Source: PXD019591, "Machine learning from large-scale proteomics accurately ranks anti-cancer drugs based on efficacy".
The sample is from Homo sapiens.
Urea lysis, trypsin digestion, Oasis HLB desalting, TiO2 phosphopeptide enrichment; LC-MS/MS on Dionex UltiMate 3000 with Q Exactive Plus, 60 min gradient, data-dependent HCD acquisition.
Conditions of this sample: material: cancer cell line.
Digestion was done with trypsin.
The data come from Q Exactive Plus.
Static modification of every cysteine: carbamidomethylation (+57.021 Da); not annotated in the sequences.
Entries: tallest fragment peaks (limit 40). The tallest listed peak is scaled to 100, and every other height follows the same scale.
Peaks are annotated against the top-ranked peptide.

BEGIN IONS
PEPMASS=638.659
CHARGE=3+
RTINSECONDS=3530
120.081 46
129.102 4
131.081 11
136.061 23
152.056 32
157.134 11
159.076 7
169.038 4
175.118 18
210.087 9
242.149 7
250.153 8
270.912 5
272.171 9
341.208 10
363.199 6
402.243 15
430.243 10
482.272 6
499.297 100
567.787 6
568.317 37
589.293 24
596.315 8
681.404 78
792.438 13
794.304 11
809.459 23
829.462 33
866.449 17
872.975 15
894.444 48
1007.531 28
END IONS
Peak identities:
y1 +R 175.118
y4 +GGL 402.243
y5 +P 499.297
y5++ 250.153
b2 +AS 159.076
b8 894.444
b9 +L 1007.531
y5-NH3 482.272
y6-H3PO4 568.317
y7-H3PO4 681.404
y7-H3PO4++ 341.208
y8-H3PO4 809.459
y15-H3PO4++ 829.462
y16-H3PO4++ 872.975
a2 131.081
a8 866.449
internal LQ 242.149
immonium F 120.081
Peptide call: ASFSRPTFLQLS[Phospho]PGGLR
Confidence: almost certain
Modified residues: phosphorylation on S12
Molecular formula: C83H133N24O26P
Matched intensity: 74%
Backbone bonds with an ion: 6 of 16
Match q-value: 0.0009
Source protein: Protein phosphatase 1J (PPM1J, Q5JR12)
Species: Homo sapiens
Precursor neutral mass: 1912.955 Da